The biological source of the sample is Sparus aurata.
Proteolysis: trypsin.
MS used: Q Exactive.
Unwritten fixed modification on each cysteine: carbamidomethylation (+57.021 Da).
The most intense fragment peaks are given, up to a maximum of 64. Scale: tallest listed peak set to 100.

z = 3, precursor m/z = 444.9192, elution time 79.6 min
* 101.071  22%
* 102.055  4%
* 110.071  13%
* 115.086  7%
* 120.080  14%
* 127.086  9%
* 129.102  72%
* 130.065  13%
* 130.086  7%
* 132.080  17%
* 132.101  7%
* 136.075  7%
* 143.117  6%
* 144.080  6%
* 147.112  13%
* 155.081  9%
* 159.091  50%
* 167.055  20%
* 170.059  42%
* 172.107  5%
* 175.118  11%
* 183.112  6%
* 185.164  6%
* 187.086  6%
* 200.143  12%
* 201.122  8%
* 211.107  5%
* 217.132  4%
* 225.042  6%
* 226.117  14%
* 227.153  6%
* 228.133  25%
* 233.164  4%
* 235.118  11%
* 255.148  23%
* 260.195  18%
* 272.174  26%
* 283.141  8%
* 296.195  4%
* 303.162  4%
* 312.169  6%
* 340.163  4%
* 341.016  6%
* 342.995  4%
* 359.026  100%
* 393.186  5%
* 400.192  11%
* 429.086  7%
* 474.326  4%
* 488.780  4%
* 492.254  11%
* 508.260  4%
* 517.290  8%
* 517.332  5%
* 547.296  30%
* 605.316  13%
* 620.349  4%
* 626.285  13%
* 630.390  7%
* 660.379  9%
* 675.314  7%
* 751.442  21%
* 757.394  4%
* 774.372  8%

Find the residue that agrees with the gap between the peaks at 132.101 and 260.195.
For a gap of 128.094, the match is lysine (K), with residue mass 128.095.

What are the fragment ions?
imm(Q) 101.071 | imm(H) 110.071 | y1 132.101 | imm(W) 159.091 | y2 260.195 | a2 272.174 | b7-NH3^2 400.192 | y9^2 488.780 | y10^2 517.290 | y5 517.332 | y7 751.442

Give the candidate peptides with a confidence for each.
* WLGPQPHSAVKL (high, 99%)

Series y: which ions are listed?
y1, y2, y5, y7, y9 and y10.

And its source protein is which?
Glutathione S-transferase kappa (gstk1, A0A671WAQ9), residues 216 to 227.